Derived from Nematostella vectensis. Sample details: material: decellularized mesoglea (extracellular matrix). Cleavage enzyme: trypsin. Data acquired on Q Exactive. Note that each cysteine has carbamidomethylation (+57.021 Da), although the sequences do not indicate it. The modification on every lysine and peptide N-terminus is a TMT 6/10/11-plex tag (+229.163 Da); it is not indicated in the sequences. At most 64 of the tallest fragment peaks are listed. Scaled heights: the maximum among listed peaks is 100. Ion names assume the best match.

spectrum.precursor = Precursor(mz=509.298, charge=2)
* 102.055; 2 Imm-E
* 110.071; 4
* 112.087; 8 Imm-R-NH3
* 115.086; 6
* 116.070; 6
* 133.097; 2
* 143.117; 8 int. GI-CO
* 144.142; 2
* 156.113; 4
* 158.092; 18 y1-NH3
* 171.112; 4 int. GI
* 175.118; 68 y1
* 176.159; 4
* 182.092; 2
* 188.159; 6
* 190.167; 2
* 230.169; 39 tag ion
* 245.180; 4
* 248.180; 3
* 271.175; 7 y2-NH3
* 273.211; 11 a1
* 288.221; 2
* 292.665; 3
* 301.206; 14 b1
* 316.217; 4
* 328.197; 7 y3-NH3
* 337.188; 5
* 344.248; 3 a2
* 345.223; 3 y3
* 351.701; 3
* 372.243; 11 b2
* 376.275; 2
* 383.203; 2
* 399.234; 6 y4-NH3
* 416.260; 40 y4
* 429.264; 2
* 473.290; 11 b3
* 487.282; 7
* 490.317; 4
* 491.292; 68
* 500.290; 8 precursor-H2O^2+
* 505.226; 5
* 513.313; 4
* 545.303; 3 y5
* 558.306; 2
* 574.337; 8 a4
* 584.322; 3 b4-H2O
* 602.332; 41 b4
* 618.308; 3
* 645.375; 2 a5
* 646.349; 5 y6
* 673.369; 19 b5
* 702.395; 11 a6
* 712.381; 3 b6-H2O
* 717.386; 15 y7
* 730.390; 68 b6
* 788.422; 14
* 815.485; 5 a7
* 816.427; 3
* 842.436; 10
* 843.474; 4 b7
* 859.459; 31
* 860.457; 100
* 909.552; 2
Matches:
  AATEAGIR (99%)
Theoretical neutral mass: 1016.5817 Da; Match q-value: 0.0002; Measured neutral mass: 1016.581 Da